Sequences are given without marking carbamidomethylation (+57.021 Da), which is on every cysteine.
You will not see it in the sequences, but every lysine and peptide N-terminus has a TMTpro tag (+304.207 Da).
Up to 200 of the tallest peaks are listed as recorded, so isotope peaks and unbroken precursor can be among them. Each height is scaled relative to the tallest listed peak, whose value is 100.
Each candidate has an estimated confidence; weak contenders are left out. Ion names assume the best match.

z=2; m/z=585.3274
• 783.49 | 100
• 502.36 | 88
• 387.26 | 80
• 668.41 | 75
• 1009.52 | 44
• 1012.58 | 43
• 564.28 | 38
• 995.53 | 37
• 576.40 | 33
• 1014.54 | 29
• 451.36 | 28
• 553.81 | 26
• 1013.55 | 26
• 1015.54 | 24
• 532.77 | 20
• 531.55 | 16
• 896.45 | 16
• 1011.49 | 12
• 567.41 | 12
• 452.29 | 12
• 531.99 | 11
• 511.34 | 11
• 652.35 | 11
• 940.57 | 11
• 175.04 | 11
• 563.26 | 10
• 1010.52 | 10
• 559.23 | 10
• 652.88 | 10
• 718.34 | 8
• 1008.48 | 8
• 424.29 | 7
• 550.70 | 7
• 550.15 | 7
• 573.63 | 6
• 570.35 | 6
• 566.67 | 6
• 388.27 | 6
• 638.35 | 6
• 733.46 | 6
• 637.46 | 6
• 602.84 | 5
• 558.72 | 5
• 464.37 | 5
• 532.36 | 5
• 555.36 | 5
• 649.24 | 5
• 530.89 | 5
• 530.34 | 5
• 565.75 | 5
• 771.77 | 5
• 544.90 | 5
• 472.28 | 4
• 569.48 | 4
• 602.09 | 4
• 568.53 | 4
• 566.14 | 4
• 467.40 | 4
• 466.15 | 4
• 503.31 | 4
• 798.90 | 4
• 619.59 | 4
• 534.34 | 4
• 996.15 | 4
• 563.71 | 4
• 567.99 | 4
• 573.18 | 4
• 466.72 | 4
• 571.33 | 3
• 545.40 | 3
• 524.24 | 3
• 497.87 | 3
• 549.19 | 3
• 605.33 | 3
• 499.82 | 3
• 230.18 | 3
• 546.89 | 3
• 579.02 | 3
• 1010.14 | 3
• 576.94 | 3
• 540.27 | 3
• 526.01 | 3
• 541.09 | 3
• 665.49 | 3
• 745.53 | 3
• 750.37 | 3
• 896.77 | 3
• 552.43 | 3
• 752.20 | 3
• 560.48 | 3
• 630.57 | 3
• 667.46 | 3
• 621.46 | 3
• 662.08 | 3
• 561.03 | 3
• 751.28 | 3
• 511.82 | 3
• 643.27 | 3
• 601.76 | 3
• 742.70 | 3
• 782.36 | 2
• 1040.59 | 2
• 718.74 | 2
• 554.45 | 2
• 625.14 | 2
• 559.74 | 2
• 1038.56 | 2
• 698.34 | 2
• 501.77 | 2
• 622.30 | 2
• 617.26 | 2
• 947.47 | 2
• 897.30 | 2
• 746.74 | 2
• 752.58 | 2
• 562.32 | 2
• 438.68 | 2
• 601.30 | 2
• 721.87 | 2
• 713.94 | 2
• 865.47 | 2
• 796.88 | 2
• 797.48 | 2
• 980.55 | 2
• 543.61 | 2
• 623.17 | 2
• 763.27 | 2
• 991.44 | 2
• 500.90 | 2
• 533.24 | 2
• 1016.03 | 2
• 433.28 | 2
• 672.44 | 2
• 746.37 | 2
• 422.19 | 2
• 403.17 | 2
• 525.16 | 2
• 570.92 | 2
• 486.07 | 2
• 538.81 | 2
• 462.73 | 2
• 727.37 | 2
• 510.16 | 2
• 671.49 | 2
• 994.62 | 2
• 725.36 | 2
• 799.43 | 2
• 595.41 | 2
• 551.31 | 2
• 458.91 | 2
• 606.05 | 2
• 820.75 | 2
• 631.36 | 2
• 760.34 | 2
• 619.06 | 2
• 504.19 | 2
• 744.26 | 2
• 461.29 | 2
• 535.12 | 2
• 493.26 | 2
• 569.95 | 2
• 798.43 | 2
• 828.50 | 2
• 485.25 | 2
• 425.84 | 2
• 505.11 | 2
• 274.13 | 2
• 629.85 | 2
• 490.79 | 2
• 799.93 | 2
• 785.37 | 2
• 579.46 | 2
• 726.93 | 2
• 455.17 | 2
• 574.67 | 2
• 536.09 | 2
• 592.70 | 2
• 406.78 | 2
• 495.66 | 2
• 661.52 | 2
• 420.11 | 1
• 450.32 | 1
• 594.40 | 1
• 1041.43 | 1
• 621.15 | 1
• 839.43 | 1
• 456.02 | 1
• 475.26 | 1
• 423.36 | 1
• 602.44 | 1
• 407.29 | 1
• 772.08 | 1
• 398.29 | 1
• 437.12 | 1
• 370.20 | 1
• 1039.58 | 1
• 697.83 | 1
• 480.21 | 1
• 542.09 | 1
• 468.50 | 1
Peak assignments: y1 +R (175.04) | y3 +LV (387.26) | y4 +D (502.36) | y6 +TD (718.34) | b1 +F (452.29) | b3 +TD (668.41) | b4 +D (783.49) | b5 +L (896.45) | b6 +V (995.53) | a1 (424.29) | precursor-H2O++ (576.40) | y3 M+1 (388.27) | y4 M+1 (503.31)
Likeliest peptide: FTDDLVR
Confidence in the match: fairly confident
Formula: C46[13C]7H85N11[15N]2O16
Theoretical neutral mass: 1168.6413 Da
Error: -0.9 ppm
Share of listed intensity explained: 36%
Cleavages seen: 5 of 6
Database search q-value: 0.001
Protein: Beta-carotene ketolase (KY5_7666, A0A291QMH0)
Position in protein: 182-188
Taxon: Streptomyces formicae
Observed mass: 1168.640 Da

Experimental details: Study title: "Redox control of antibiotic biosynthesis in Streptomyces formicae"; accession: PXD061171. The sample was taken from Streptomyces formicae. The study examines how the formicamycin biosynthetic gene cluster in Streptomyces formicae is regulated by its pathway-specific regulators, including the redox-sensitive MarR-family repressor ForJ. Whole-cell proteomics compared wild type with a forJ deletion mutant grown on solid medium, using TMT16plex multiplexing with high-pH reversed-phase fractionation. Recorded for this sample: material: whole-cell biomass; medium: SFM agar; time: 5 days growth. Enzymatic digestion was performed using trypsin. The peptide ions were fragmented by CID; the mass spectrometer was Orbitrap Eclipse. Fragment tolerance: 0.5 m/z.